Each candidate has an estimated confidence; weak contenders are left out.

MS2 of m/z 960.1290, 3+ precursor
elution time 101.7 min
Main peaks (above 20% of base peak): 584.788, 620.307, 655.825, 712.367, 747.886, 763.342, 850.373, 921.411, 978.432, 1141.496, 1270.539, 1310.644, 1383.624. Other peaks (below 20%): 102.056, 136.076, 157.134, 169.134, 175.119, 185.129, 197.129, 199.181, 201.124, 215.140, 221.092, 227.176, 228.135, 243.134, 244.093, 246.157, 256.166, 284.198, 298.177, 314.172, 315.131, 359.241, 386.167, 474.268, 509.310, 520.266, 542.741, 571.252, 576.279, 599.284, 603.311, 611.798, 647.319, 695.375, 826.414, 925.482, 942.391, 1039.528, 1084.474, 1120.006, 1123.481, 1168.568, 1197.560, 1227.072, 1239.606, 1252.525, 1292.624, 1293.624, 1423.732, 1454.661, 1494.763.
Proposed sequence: ILGPGAGEMVNEAALALEYGASC(cam)EDIAR at M+1
Chance of being right: 90%
Next best: none in contention
PTMs: carbamidomethylation on C23; Elemental formula: C122H197N33O43S2; Monoisotopic mass: 2876.3684 Da; Bond coverage: 23 of 27; Order taken from the database: P4-A6, G7-E8
Fragment annotation:
  175.119 y1
  246.157 y2
  359.241 y3
  474.268 y4
  603.311 y5
  763.342 y6
  850.373 y7
  921.411 y8
  978.432 y9
  1141.496 y10
  571.252 y10^2
  1270.539 y11
  1383.624 y12
  1454.661 y13
  227.176 b2
  284.198 b3
  509.310 b6
  695.375 b8
  826.414 b9
  925.482 b10
  1039.528 b11
  1168.568 b12
  1239.606 b13
  1310.644 b14
  1423.732 b15
  1494.763 b16
  1123.481 y10-18
  1252.525 y11-18
  1292.624 b14-18
  1293.624 b14-17
  199.181 a2
  157.134 AL-28 internal
  185.129 AL internal
  215.140 LE-28 internal
  221.092 YG internal
  243.134 LE internal
  244.093 NE internal
  256.166 AAL internal
  314.172 ALE internal
  315.131 NEA internal
  386.167 NEAA internal
  102.056 imm. E
  136.076 imm. Y

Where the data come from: Sample origin: Homo sapiens. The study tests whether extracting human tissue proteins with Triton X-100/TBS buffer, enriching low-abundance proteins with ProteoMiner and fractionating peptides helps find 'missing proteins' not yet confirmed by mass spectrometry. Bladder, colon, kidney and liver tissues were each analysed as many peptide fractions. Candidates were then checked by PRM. Experimental condition: material: kidney tissue; method: LC-MS/MS, Q Exactive HF. Fragmentation was carried out by HCD.